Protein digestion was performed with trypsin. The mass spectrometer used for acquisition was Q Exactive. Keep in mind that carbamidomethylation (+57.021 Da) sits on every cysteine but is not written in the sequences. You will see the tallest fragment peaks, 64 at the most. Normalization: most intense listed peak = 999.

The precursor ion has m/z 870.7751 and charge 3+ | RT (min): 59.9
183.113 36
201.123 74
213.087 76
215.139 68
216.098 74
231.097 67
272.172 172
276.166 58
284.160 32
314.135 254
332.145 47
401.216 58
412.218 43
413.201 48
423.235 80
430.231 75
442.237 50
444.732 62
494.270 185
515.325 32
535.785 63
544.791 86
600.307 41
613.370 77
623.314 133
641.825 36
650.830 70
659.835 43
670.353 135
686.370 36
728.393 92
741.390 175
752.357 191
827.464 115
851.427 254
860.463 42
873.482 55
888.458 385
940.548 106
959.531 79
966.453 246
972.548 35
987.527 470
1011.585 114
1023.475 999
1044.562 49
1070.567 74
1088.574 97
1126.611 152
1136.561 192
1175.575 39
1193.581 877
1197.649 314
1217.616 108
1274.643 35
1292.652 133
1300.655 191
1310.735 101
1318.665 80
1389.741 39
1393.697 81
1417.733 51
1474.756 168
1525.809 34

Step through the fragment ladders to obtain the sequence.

Precursor m/z 870.7751, charge 3+, neutral mass 2609.303 Da.

y ladder, read from the C-terminal end, beginning with water plus a proton (19.018):
y2 276.166: +257.148 = a gap (could be E + K, or R + T, in either order)
y3 423.235: +147.069 = F
y4 494.270: +71.035 = A
y5 623.314: +129.044 = E
y6 752.357: +129.043 = E
y7 851.427: +99.070 = V
y8 966.453: +115.026 = D
y9 1023.475: +57.022 = G
y10 1136.561: +113.086 = L/I
y11 1193.581: +57.020 = G
y12 1292.652: +99.071 = V
y13 1393.697: +101.045 = T
MH+ - last y ion: 1216.61 = a gap that this step does not resolve

b series, read from the N-terminus, starting from a proton (1.007):
b? 442.237: +441.230 = a gap that this step does not resolve
b? 670.353: +228.116 = a gap (could be D + L/I, or E + V, in either order)
b? 741.390: +71.037 = A
b? 888.458: +147.068 = F
b? 987.527: +99.069 = V
b? 1088.574: +101.047 = T
b? 1217.616: +129.042 = E
b? 1318.665: +101.049 = T
b? 1417.733: +99.068 = V
b? 1474.756: +57.023 = G

These steps get as far as [441.230][228.116]AFVTETVGLGDVEEAF[257.148], leaving the gaps open. Mass does not tell L from I, so L stands for either.

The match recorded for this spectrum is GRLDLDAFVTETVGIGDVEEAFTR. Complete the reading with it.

441.230 = GRLD (calculated 441.234)
228.116 = LD (calculated 228.111)
257.148 = TR (calculated 257.149)
Calculated mass 2609.297 Da; observed 2609.303 Da.

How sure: very high
Fragment assignments: y2 +TR 276.166, y3 +F 423.235, y4 +A 494.270, y5 +E 623.314, y6 +E 752.357, y7 +V 851.427, y8 +D 966.453, y9 +G 1023.475, y10 +I 1136.561, y11 +G 1193.581, y12 +V 1292.652, y13 +T 1393.697, b4 442.237, b6 +LD 670.353, b7 +A 741.390, b8 +F 888.458, b8²⁺ 444.732, b9 +V 987.527, b10 +T 1088.574, b10²⁺ 544.791, b11 +E 1217.616, b12 +T 1318.665, b12²⁺ 659.835, b13 +V 1417.733, b14 +G 1474.756, y11-H2O 1175.575, y12-H2O 1274.643, b10-H2O 1070.567, b10-H2O²⁺ 535.785, b11-H2O²⁺ 600.307, b12-H2O 1300.655, b12-H2O²⁺ 650.830, a8 860.463, a9 959.531, a13 1389.741, internal VT-H2O 183.113, internal VT 201.123, internal TE-H2O 213.087, internal TE 231.097, internal TET-H2O 314.135, internal TET 332.145